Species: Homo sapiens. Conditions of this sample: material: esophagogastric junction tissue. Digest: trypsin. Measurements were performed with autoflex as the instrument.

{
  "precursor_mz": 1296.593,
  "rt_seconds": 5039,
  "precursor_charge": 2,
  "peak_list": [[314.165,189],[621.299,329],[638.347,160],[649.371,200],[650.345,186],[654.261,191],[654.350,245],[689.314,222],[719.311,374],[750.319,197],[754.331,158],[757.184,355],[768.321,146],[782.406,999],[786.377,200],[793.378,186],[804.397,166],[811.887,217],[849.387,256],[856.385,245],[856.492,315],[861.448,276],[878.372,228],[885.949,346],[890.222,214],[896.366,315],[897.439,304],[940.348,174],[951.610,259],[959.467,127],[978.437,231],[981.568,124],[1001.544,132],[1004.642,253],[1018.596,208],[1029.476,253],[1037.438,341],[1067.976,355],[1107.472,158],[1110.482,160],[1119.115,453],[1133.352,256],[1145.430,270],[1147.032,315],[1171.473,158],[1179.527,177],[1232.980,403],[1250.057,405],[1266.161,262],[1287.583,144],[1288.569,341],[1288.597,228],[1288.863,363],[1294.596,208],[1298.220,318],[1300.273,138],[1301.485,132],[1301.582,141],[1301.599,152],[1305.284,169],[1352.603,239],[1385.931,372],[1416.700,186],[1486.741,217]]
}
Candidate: C(pyrocam)VGHALEVEEALLC(cam)MDGAGPPDLR 0.35 or other 0.65
What each peak is:
ion	m/z
y8	782.406
y21 2+	1147.032
y9	897.439
b8	849.387
y6	654.350
b9	978.437
b7	750.319
b10	1107.472
y11-NH3	1171.473
y12	1301.599
precursor-H2O 2+	1287.583